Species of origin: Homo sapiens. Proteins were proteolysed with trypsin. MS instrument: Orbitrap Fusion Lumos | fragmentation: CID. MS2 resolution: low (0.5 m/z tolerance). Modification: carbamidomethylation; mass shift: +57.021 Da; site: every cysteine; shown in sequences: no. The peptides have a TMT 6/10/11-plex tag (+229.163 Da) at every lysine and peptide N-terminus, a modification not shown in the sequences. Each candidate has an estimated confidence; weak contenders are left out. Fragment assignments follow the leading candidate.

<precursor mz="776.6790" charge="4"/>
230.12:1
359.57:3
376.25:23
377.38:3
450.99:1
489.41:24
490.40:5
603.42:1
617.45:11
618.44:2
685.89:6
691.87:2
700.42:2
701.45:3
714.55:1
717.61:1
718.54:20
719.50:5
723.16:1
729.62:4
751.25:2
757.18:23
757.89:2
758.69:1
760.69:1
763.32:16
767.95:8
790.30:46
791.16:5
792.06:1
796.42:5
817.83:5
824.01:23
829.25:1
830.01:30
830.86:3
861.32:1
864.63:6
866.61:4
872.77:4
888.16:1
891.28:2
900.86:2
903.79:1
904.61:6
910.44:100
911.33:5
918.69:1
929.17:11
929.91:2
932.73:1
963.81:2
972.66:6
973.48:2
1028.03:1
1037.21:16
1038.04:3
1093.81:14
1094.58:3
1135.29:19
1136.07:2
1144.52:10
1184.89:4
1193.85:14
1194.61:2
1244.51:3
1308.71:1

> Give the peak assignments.
m/z 376.25: y(1)+
m/z 377.38: y(1)+ isotope
m/z 489.41: y(2)+
m/z 490.40: b(2)+
m/z 617.45: y(3)+
m/z 618.44: y(3)+ isotope
m/z 701.45: y(4)-NH3+
m/z 718.54: y(4)+
m/z 719.50: y(4)+ isotope
m/z 864.63: b(13)++
m/z 929.17: b(14)++
m/z 972.66: b(15)++
m/z 1037.21: b(16)++
m/z 1093.81: b(17)++
m/z 1135.29: b(18)-H2O++
m/z 1144.52: b(18)++
m/z 1193.85: b(19)++

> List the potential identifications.
LFILQGPEEDREAESELTVTQLK
Posterior probability: 99%
Alternatives: none close

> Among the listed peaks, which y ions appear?
y1, y2, y3 and y4.